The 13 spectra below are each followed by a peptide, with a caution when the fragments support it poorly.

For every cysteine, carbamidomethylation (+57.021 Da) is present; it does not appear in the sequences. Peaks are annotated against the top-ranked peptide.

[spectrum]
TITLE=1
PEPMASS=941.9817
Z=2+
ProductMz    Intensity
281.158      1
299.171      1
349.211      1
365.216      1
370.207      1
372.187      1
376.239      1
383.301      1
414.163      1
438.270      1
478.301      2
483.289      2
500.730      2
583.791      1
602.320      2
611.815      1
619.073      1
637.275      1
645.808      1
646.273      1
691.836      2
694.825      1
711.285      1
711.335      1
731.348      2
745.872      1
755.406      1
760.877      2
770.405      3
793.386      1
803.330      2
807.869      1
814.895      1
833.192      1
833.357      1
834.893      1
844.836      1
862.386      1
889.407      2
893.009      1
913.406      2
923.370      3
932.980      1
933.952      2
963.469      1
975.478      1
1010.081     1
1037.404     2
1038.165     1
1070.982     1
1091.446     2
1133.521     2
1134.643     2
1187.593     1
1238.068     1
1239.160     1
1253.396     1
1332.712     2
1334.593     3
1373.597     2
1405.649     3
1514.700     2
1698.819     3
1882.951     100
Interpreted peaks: y3 +FAK = 365.216, y4 +I = 478.301, y14 = 1514.700, y16 +AL = 1698.819, b5 = 483.289, b14 = 1405.649, precursor = 1882.951
Candidate peptides: {"LAALNPESNTSGLDIFAK with a sodium ion in place of a proton (+21.982 Da) (unlocalised)": "40%"}

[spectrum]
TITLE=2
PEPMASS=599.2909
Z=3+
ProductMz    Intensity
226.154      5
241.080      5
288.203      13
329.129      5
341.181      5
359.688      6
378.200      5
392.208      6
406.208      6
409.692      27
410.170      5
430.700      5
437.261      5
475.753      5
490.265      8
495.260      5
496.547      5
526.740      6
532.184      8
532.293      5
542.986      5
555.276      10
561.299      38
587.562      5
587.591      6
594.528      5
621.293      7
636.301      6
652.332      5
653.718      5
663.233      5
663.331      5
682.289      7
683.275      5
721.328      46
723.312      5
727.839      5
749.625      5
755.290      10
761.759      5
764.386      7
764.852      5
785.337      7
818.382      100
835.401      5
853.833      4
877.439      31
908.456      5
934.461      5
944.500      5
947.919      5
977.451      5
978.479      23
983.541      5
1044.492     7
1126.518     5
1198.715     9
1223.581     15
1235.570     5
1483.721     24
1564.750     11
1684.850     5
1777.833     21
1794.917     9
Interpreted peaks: y2 +IR = 288.203, y4 +SD = 490.265, y5 +A = 561.299, y6 +C = 721.328, y7 +P = 818.382, y7^2 = 409.692, y12^2 = 621.293, b5 = 555.276, b6 +P = 652.332, b9 +PAG = 877.439, b10 +T = 978.479, b12 +PC = 1235.570, y11-18 = 1126.518, y12-18 = 1223.581, y15-17 = 1564.750, int(KP) = 226.154, int(PCA) = 329.129, int(DKP) = 341.181
Candidate peptides: {"VDKPDPPAGTPCASDIR": "99%"}
Mass error: -3.4 ppm | Cleavages seen: 8 of 16

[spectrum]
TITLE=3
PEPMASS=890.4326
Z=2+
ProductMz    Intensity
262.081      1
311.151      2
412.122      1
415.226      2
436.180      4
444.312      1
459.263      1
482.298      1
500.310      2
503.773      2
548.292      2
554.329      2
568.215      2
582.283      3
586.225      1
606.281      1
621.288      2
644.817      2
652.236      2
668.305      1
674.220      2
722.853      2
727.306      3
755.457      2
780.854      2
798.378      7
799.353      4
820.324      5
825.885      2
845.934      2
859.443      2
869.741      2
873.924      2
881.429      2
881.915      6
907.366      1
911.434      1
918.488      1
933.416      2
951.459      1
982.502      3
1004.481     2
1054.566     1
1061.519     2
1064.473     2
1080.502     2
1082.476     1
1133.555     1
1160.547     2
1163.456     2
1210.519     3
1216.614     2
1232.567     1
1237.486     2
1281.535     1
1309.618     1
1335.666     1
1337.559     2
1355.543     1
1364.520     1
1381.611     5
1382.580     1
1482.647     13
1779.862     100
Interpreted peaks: y3 +CEK = 436.180, y5 +YQ = 727.306, y7 +LA = 911.434, y11 = 1381.611, y12 +T = 1482.647, y13^2 +L = 798.378, b5 = 500.310, b11 = 1216.614, b5-18 = 482.298, precursor-18^2 = 881.429, precursor-17^2 = 881.915, precursor = 1779.862
Candidate peptides: {"LALTTAEFLAYQCEK + a sodium ion in place of a proton (+21.982 Da) (site open)": "90%"}

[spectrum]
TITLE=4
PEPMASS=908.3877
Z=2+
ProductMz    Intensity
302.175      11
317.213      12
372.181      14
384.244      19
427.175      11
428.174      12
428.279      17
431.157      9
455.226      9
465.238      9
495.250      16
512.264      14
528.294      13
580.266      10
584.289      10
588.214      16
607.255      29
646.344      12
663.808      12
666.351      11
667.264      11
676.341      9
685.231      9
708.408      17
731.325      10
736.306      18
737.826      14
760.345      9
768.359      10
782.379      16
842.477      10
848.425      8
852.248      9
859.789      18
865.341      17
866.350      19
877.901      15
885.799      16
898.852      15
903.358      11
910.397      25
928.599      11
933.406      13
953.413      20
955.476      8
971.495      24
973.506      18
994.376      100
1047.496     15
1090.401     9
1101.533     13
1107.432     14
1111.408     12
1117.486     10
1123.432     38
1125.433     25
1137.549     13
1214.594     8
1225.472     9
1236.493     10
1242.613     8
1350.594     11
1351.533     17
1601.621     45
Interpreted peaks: y5 = 607.255, y6 +E = 736.306, y7 +E = 865.341, y8 +E = 994.376, y9 +E = 1123.432, y10 +L = 1236.493, y11 +D = 1351.533, y13 +SY = 1601.621, b3 +TIS = 302.175, b4 +Y = 465.238, b5 +D = 580.266, y11-18^2 = 667.264, b8-18 = 933.406, y7 13C = 866.350
Candidate peptides: {"TISYDLEEEEDDTEK": "99%"}
Mass error: +1.5 ppm | Cleavages seen: 9 of 14

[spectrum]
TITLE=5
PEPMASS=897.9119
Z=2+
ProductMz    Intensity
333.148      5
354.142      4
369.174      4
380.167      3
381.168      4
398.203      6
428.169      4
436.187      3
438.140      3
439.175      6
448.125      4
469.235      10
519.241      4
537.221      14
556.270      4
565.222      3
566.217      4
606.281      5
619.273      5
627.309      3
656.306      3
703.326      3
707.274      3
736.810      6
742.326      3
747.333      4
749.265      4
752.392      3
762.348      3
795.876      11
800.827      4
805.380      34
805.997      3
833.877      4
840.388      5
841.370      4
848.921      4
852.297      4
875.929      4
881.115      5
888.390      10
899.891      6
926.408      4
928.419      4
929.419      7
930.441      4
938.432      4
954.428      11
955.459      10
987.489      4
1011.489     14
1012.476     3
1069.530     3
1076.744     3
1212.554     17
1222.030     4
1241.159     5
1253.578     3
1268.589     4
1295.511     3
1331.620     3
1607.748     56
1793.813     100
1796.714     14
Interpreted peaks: y5 = 519.241, y6 +S = 606.281, y7 +P = 703.326, y11 = 1011.489, y14 +GAQ[Deamidated] = 1268.589, b5 = 428.169, b10 = 841.370, b11 +P = 938.432, y8-18 = 742.326, y9-17 = 840.388, y17-18^2 = 747.333, y18-18^2 = 795.876
Candidate peptides: {"GEPGSVGAQ[Deamidated]GPPGPSGEEGK": "60%"}

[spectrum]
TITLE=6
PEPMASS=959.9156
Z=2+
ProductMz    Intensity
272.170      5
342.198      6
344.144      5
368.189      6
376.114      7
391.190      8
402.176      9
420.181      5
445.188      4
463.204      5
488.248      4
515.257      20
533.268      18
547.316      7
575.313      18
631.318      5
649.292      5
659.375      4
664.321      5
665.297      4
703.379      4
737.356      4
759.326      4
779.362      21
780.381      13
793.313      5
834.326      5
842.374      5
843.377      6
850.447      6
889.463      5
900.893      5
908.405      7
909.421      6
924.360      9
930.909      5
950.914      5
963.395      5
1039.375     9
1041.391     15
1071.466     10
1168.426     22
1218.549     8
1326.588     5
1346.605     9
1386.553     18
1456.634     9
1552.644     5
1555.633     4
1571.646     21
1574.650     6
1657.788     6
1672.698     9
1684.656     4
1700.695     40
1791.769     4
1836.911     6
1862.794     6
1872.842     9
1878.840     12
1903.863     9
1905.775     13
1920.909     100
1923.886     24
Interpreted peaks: y4 = 463.204, y11 = 1386.553, b4 = 420.181, b5 +L = 533.268, b12 = 1456.634, b13 +D = 1571.646, b14 +E = 1700.695, y4-18 = 445.188, b4-18 = 402.176, b5-18 = 515.257, a14 = 1672.698, precursor-18^2 = 950.914, int(DEV) = 344.144, int(MDE) = 376.114, int(PEKCDY) = 793.313
Candidate peptides: {"ANFSLPEKCDYMDEVT": "80%"}

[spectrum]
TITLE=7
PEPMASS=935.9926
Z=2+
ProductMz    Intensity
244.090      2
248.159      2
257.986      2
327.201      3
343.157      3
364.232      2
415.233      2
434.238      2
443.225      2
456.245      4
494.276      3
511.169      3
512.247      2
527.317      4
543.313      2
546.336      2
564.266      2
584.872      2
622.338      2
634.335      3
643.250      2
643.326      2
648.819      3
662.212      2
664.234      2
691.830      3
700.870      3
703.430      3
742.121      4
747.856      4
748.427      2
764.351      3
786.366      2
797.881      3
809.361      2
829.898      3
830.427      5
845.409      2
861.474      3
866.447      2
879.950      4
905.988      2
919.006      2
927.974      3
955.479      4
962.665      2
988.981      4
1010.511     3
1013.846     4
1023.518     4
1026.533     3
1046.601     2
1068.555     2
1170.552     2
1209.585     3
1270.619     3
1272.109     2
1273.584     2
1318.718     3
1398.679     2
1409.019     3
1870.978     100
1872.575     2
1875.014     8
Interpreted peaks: y6 = 703.430, y8 +D[Cation:Na]D = 955.479, y9 +I = 1068.555, b3 +LVN = 327.201, b4 +E = 456.245, precursor = 1870.978
Candidate peptides: {"LVNEVFTIDDTLQTLK + a sodium ion in place of a proton (+21.982 Da) (site open)": "40%"}

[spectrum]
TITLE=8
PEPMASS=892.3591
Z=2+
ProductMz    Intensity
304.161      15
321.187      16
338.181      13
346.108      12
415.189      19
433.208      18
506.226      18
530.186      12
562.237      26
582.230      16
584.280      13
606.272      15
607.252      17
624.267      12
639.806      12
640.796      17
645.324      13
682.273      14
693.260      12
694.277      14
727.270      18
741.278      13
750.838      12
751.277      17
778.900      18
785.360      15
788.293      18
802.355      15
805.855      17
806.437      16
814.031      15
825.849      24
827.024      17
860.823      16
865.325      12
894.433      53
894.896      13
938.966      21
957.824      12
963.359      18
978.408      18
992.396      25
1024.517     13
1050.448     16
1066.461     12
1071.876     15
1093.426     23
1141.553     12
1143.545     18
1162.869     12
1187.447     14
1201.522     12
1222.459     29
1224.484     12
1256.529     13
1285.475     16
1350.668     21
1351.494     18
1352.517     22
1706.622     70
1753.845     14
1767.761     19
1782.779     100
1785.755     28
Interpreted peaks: y5 = 606.272, y9 = 978.408, y10 +D = 1093.426, y11 +E = 1222.459, y12 +E = 1351.494, b3 +GFV = 304.161, b4 +E = 433.208, b9 = 992.396, b4-18 = 415.189
Candidate peptides: {"GFVEEEDGEGETHMAF": "90%"}
Mass error: -0.4 ppm | Cleavages seen: 7 of 15

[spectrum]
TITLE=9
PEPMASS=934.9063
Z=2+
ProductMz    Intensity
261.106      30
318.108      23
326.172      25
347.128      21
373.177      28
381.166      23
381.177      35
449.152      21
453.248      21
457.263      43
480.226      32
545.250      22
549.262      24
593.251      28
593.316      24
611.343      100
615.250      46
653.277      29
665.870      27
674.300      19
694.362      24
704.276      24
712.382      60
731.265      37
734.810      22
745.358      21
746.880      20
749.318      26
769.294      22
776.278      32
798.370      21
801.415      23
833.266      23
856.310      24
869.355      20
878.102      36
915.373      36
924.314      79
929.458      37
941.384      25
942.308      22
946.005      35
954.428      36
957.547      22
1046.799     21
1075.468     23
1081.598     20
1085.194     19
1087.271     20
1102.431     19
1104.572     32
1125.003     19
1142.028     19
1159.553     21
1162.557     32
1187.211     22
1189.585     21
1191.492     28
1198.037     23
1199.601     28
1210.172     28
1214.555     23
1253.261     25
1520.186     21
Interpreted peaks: y4 = 457.263, y6 +PG = 611.343, y7 +T = 712.382, b3 +DAM = 318.108, b4 +M = 449.152, y6-18 = 593.316, y7-18 = 694.362, b8-17 = 924.314
Candidate peptides: {"DAMMSQNYSETPGPEVI": "80%"}

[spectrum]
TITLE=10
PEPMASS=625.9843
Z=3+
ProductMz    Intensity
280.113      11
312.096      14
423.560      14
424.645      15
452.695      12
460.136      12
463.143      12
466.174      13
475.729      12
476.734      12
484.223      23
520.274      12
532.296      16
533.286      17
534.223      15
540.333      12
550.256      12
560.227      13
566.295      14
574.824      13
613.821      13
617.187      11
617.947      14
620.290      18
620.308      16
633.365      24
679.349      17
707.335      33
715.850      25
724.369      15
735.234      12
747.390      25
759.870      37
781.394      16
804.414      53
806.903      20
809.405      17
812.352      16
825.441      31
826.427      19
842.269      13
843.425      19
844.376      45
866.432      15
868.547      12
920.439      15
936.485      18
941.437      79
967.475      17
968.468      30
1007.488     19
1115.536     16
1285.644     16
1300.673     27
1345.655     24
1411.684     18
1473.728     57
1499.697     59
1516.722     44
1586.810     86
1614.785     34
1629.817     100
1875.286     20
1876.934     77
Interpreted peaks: y6 = 747.390, y7 +G = 804.414, y8 +Y = 967.475, y10 +K[Carbamyl]F = 1285.644, y13 +SSG = 1516.722, y14 +L = 1629.817, b12^2 = 679.349, y8-17^2 = 475.729, y12-18 = 1411.684, y13-17 = 1499.697, y14-17^2 = 806.903, precursor-17^3 = 620.308
Candidate peptides: {"FVLSSGK[Carbamyl]FYGDLEKDK": "85%"}
Mass error: -5.5 ppm | Cleavages seen: 7 of 15

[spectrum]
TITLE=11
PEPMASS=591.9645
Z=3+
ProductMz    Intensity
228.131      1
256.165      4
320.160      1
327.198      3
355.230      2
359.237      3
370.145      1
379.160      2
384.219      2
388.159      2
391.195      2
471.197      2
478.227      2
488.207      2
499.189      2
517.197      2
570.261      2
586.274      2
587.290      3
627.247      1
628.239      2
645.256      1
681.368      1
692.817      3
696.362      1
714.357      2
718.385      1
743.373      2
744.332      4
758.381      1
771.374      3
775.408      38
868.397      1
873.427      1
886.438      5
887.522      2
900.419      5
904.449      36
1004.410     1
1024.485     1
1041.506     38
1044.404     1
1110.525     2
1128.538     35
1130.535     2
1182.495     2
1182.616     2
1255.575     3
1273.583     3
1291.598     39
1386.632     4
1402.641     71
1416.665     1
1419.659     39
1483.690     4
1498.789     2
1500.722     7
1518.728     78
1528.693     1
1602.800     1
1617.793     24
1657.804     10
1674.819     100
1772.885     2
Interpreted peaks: y3 +AIR = 359.237, y6 +T[Dehydrated]FE = 718.385, y7 +G = 775.408, y8 +E = 904.449, y9 +H = 1041.506, y10 +S = 1128.538, y11 +Y = 1291.598, y12 +Q = 1419.659, y13 +V = 1518.728, y14 +V = 1617.793, y15 +G = 1674.819, b3 +VGV = 256.165, b4 +V = 355.230, y7-17 = 758.381, y8-18 = 886.438, y9-17 = 1024.485, y10-18 = 1110.525, y11-18 = 1273.583, y12-17 = 1402.641, y13-18 = 1500.722, int(VQ) = 228.131, int(QYS) = 379.160, int(GVVQ) = 384.219, int(YSH) = 388.159, int(VQY) = 391.195, int(VQYS) = 478.227
Candidate peptides: {"VGVVQYSHEGT[Dehydrated]FEAIR": "55%", "VGVVQYSHEGTFE[Dehydrated]AIR": "35%"}

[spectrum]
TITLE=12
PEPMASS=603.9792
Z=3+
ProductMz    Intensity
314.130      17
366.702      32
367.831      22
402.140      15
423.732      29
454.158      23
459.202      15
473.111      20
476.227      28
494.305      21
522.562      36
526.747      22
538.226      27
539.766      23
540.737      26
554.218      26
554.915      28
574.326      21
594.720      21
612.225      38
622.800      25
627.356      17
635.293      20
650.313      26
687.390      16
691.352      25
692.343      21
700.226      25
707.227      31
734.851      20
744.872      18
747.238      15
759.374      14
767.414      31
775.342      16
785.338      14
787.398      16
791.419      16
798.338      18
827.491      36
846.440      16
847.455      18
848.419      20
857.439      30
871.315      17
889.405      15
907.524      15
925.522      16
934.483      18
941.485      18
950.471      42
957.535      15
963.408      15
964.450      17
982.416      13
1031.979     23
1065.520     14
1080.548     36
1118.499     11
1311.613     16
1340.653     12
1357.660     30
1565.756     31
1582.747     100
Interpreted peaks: y6^2 = 366.702, y7 +N = 846.440, y7^2 = 423.732, y9 +FS = 1080.548, y11 +NY = 1357.660, y13 +PQ = 1582.747, y14^2 +L = 848.419, y5-18 = 627.356, y12-17^2 = 734.851
Candidate peptides: {"ILPQNYFSNSTLHFK as its M+1 isotope": "25%"}

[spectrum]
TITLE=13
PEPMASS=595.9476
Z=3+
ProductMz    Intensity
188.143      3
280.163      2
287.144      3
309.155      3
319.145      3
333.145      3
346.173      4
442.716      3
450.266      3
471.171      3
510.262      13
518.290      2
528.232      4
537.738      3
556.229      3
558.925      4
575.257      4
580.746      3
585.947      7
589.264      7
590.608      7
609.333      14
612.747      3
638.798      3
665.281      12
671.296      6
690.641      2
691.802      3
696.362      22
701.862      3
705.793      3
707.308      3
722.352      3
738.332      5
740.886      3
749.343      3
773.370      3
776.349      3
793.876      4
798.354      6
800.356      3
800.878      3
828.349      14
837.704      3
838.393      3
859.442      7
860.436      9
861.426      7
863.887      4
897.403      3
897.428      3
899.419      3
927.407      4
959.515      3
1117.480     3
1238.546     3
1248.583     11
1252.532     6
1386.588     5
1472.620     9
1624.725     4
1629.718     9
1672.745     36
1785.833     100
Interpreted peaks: y4 = 510.262, y5 +V = 609.333, y6 +S = 696.362, y7 +Y = 859.442, y12 = 1472.620, y14 +SL = 1672.745, b6 = 665.281, b7 +Y = 828.349, b8 +V = 927.407, a8 = 899.419, precursor = 1785.833
Candidate peptides: {"ISLSPEYVYSVSTFR plus a calcium ion in place of two protons (+37.947 Da), site not determined": "90%"}

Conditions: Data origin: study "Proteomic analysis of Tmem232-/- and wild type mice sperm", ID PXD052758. Sample source (organism): Mus musculus. Cleavage enzyme: trypsin. Data were collected on timsTOF Pro. Where isotope peaks gave a fragment's charge, it was converted to its singly charged m/z.